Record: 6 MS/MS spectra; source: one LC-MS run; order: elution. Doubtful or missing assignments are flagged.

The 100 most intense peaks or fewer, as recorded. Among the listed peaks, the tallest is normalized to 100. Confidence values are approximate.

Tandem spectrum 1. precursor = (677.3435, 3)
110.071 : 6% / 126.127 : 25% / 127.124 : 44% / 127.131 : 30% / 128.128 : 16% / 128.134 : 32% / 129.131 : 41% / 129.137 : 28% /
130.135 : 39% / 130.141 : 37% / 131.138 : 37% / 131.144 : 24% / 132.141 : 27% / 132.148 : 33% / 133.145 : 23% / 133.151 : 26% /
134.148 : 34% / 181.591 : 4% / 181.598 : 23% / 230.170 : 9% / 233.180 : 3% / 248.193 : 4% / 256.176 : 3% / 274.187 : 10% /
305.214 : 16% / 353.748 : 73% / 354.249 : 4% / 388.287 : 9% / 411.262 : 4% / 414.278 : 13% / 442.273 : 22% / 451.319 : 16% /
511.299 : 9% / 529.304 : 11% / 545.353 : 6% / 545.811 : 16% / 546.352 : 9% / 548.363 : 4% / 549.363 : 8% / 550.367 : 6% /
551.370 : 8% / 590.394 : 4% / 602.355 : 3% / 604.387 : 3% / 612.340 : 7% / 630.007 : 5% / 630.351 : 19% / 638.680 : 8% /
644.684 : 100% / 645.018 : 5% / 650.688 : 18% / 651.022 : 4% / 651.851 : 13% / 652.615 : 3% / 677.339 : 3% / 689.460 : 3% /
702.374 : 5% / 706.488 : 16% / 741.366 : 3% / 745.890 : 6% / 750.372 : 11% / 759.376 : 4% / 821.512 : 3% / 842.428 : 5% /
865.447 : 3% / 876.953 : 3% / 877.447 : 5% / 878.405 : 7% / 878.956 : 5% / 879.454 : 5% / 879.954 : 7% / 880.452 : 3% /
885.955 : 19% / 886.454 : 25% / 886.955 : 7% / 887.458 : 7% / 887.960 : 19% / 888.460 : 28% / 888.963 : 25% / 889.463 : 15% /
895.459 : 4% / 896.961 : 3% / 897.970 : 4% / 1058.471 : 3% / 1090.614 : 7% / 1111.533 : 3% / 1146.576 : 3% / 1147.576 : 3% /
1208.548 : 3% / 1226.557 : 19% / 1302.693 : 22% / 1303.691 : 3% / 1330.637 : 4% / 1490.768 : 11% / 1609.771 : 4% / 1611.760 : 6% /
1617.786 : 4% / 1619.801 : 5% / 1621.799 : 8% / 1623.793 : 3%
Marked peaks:
parent-H3PO4^3 644.684
y3^2 353.748
reporter 127.124
reporter 129.131
reporter 130.135
reporter 130.141
reporter 131.138
reporter 134.148
reporter 132.148
reporter 128.134
reporter 127.131
reporter 129.137
reporter 132.141
reporter 133.151
reporter 126.127
reporter 131.144
reporter 133.145
y9-H3PO4 1302.693
b1 442.273
b9-H3PO4 1226.557
b3 630.351
y3 706.488
reporter 128.128
y1 451.319
y7-H3PO4^2 545.811
whole tag 305.214
y9-H3PO4^2 651.851
a1 414.278
b2 529.304
y11-H3PO4 1490.768
y6^2 511.299
b3-H2O 612.340
y7-H3PO4 1090.614
y11-H3PO4^2 745.890
imm. H 110.071
parent-H3PO4^3+i 645.018
y10-H3PO4^2 702.374
b5 842.428
y4^2 411.262
y2-NH3 590.394
y3^2+i 354.249
y3-NH3 689.460
b11-H3PO4^2 741.366
int. VR 256.176
y9-H3PO4+i 1303.691
a3 602.355
parent^3 677.339
b8-H3PO4 1111.533
y4 821.512
Possible identities:
* [+304.2071]-HSTPDS[+79.9663]AEDVRK[+304.2071] (0.99)

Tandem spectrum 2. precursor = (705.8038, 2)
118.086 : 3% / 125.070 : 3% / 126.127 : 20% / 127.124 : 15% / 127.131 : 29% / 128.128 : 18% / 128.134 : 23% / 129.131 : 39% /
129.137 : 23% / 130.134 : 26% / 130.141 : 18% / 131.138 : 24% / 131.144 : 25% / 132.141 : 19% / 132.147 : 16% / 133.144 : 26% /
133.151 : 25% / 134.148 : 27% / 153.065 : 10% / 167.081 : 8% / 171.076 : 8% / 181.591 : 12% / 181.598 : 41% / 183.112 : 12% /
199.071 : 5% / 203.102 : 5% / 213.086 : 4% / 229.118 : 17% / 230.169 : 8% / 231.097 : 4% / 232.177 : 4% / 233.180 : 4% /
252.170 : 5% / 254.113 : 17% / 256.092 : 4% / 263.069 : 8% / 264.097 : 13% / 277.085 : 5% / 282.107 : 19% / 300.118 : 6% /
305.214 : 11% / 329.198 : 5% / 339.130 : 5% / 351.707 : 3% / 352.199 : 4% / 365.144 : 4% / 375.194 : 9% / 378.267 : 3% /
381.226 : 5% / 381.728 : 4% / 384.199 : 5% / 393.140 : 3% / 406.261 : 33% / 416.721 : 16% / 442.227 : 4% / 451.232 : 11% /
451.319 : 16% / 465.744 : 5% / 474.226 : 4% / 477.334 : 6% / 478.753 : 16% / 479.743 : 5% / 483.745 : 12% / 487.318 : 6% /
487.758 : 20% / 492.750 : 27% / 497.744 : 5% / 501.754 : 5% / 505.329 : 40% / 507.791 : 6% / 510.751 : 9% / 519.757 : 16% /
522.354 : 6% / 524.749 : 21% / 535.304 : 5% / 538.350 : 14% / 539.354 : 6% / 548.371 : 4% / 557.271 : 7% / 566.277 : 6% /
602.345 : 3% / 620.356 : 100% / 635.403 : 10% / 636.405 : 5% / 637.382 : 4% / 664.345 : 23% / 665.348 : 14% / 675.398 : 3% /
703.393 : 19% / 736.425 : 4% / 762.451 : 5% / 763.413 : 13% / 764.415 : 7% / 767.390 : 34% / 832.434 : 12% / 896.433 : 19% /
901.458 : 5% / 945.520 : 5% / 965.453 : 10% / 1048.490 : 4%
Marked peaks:
b3 620.356
b2 505.329
reporter 129.131
b4 767.390
b1 406.261
reporter 127.131
reporter 134.148
reporter 133.144
reporter 130.134
reporter 131.144
reporter 133.151
reporter 131.138
reporter 128.134
reporter 129.137
reporter 126.127
reporter 132.141
b4-CH4SO 703.393
b5 896.433
reporter 130.141
reporter 128.128
y2-H2O 229.118
reporter 132.147
reporter 127.124
b5-CH4SO 832.434
whole tag 305.214
b6-H3PO4 965.453
a2 477.334
b2-H2O 487.318
a1 378.267
y1 118.086
b3-H2O 602.345
Possible identities:
* [+304.2071]-TVDM[+15.9949]ES[+79.9663]TEV (0.75)
* [+304.2071]-TVDM[+15.9949]EST[+79.9663]EV (0.25)
Localization is not certain.

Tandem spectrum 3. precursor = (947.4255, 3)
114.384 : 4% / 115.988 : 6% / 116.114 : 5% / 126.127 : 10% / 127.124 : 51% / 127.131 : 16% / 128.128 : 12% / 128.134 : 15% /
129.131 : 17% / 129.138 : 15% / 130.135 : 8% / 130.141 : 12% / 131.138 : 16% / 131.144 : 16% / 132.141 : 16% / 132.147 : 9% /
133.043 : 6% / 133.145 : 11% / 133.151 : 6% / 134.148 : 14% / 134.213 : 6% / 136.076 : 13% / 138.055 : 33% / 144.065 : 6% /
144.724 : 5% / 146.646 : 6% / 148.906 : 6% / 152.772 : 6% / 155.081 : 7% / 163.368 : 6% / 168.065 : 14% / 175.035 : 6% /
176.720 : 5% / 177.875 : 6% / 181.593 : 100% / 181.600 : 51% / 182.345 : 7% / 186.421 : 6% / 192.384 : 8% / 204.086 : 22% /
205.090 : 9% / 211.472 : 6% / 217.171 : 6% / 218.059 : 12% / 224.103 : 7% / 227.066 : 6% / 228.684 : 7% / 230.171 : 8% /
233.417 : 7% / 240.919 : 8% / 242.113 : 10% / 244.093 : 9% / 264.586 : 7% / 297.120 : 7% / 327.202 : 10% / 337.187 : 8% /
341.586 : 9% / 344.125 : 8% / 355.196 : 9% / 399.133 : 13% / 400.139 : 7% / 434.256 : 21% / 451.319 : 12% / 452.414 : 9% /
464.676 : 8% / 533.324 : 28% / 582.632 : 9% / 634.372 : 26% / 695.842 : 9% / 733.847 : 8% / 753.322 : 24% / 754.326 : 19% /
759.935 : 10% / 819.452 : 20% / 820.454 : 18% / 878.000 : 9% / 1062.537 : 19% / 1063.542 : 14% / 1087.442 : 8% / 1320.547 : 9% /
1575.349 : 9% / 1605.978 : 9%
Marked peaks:
reporter 127.124
b2 533.324
b3 634.372
y7 753.322
b1 434.256
b5 819.452
y7+i 754.326
b7 1062.537
b5+i 820.454
reporter 129.131
reporter 127.131
reporter 131.144
reporter 131.138
reporter 132.141
reporter 128.134
reporter 129.138
reporter 134.148
b7+i 1063.542
y3 399.133
imm. Y 136.076
reporter 130.141
reporter 128.128
reporter 133.145
reporter 126.127
int. PGS 242.113
int. PGSL 355.196
reporter 132.147
reporter 130.135
int. PGS-H2O 224.103
y3+i 400.139
imm. C(cam) 133.043
reporter 133.151
Possible identities:
* [+304.2071]-EVTGQQDAQEYENYQPGSLC[+57.0215]GY (0.90)

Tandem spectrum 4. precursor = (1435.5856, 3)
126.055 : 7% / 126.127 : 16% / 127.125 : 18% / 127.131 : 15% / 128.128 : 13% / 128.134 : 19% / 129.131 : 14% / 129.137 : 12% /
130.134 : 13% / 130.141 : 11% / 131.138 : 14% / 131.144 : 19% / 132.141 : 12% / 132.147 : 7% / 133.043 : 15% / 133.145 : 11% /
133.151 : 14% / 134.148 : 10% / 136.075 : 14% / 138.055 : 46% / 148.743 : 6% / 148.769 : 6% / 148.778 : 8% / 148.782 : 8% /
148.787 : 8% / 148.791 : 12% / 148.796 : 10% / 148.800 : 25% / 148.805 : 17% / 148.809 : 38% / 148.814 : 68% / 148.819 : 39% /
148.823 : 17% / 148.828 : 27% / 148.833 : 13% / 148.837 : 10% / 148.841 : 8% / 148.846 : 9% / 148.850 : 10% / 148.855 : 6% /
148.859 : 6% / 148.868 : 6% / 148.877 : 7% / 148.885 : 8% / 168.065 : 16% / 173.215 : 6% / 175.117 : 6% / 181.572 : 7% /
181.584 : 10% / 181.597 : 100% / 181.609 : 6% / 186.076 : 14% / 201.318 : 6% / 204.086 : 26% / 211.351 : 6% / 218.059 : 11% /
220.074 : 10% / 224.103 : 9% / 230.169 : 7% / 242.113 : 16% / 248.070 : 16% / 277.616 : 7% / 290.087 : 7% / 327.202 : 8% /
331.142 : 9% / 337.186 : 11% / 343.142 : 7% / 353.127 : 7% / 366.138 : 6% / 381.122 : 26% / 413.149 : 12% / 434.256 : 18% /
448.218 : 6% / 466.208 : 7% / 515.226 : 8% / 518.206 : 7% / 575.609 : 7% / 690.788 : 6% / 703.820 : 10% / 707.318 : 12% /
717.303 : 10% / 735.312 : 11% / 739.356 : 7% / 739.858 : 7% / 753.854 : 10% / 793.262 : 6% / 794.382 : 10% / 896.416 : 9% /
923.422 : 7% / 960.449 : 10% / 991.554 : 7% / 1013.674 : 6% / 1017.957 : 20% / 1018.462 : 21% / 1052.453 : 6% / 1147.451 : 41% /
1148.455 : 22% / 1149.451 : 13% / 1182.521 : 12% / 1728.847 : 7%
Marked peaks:
y10 1147.451
y10+i 1148.455
b16-H3PO4^2+i 1018.462
b16-H3PO4^2 1017.957
reporter 131.144
reporter 128.134
b1 434.256
reporter 127.125
reporter 126.127
imm. C(cam) 133.043
reporter 127.131
imm. Y 136.075
reporter 129.131
reporter 131.138
reporter 133.151
reporter 128.128
reporter 130.134
y10+2i 1149.451
reporter 132.141
reporter 129.137
y3 413.149
reporter 130.141
reporter 133.145
b15-H3PO4^2 960.449
b5 794.382
reporter 134.148
b10-H3PO4^2 703.820
b14-H3PO4^2 896.416
b6 923.422
reporter 132.147
y6 793.262
Possible identities:
* [+304.2071]-EGSSEEES[+79.9663]REVTGQQDAQEYENYQPGSLC[+57.0215]GYC[+57.0215]SF (0.80)
* [+304.2071]-EGSSEEESREVT[+79.9663]GQQDAQEYENYQPGSLC[+57.0215]GYC[+57.0215]SF (0.10)
Localization is not certain.

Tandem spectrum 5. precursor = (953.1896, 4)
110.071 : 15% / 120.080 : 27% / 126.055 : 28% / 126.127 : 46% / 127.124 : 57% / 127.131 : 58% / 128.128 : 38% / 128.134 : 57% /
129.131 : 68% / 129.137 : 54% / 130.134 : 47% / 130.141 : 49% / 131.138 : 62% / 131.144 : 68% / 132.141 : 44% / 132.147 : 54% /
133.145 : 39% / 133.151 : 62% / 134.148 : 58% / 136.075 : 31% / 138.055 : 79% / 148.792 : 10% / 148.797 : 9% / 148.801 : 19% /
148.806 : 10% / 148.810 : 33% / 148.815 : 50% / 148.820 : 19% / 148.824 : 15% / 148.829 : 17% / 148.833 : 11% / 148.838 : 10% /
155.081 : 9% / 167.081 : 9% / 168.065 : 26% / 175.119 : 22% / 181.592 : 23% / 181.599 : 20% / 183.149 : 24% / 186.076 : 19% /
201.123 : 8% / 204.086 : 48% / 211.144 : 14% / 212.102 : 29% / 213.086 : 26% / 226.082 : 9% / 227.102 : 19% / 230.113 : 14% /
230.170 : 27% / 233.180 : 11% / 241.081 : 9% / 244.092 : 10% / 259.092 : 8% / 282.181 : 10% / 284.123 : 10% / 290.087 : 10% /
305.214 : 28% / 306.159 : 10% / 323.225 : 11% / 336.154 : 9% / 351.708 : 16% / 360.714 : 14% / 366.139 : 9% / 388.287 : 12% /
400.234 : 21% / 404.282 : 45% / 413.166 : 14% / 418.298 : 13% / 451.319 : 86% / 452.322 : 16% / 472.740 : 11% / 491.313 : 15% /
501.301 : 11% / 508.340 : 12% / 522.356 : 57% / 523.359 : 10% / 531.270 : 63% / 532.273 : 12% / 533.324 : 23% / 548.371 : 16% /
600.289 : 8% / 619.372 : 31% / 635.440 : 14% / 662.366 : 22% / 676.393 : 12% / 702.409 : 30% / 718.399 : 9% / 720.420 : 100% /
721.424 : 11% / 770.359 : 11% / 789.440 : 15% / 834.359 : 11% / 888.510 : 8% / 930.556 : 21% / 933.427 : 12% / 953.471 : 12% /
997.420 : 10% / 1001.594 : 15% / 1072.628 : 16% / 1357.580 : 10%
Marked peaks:
b4 720.420
reporter 131.144
reporter 129.131
y5 531.270
reporter 131.138
reporter 133.151
reporter 127.131
reporter 134.148
reporter 127.124
reporter 128.134
reporter 132.147
reporter 129.137
reporter 130.141
reporter 130.134
reporter 126.127
b1 404.282
reporter 132.141
reporter 133.145
reporter 128.128
imm. Y 136.075
b3 619.372
b4-H2O 702.409
int. AGT-H2O 212.102
whole tag 305.214
imm. F 120.080
y1 175.119
b6 930.556
b8 1072.628
b2 491.313
b7 1001.594
int. AGT 230.113
y5+i 532.273
b4+i 721.424
y8-H3PO4 834.359
y9-H3PO4 997.420
int. PIA 282.181
y2 306.159
y6-H3PO4 600.289
Possible identities:
* [+304.2071]-VSQTPIAAGTGPNFSLSDLESSSYYSM[+15.9949]S[+79.9663]PGAMR via the M+1 peak (0.90)

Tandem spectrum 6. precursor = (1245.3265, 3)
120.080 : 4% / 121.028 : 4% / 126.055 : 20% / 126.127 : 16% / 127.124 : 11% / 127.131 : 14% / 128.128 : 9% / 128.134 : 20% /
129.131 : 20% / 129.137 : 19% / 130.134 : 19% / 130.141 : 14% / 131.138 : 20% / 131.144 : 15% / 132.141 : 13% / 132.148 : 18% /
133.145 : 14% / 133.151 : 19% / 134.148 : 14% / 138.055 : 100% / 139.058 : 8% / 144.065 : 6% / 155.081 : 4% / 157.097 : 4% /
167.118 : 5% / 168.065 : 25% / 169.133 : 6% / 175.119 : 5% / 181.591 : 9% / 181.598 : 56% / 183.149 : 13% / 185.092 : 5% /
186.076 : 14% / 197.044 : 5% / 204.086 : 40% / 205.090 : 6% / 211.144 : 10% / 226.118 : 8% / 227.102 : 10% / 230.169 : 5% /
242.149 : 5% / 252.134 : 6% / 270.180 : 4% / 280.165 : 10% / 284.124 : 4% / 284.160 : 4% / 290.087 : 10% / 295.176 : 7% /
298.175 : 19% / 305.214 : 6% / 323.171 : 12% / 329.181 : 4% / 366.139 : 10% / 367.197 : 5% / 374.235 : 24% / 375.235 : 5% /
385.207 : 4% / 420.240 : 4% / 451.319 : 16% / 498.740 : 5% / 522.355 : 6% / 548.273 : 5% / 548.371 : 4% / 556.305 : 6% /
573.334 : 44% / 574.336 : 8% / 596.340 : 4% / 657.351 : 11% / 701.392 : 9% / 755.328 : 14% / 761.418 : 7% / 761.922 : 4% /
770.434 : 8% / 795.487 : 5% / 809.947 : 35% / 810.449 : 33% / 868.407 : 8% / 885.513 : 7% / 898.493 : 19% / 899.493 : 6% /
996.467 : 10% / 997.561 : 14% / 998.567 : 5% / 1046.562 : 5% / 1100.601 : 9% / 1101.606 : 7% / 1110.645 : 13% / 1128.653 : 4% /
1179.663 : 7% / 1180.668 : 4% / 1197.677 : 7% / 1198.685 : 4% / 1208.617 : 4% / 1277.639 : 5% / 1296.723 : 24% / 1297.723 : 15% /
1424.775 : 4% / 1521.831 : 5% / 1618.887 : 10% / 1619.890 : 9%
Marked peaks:
y5 573.334
y16^2 809.947
y16^2+i 810.449
y12 1296.723
reporter 131.138
reporter 129.131
reporter 128.134
reporter 129.137
reporter 133.151
reporter 130.134
int. LSP 298.175
b6-H3PO4 898.493
reporter 132.148
reporter 126.127
y12+i 1297.723
reporter 131.144
b7-H3PO4 997.561
reporter 133.145
b4 755.328
reporter 130.141
reporter 134.148
reporter 127.131
reporter 132.141
b8-H3PO4 1110.645
int. PPGA 323.171
b4-H3PO4 657.351
reporter 127.124
int. LSP-H2O 280.165
y16 1618.887
b6 996.467
y10 1100.601
y6 701.392
reporter 128.128
y16+i 1619.890
int. PGA 226.118
b5-H3PO4 770.434
b5 868.407
y5+i 574.336
b9-H3PO4 1197.677
y15^2 761.418
y10+i 1101.606
y8 885.513
int. PPG 252.134
b6-H3PO4+i 899.493
whole tag 305.214
y5-NH3 556.305
b9-H2O 1277.639
y1 175.119
y15 1521.831
b7-H3PO4+i 998.567
y14 1424.775
int. PVS 284.160
int. SPLS 385.207
int. PVSQAL 596.340
b9-H3PO4+i 1198.685
y15^2+i 761.922
int. PGE 284.124
b8 1208.617
Possible identities:
* [+304.2071]-S[+79.9663]PGELQVLSPLSPLSPEPPGAPVSQALQPTSLR (0.90)

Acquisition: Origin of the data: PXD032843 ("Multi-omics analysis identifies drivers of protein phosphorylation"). Sample organism: Mus musculus. The protein sample was treated with trypsin for digestion. Which fragmentation method? HCD.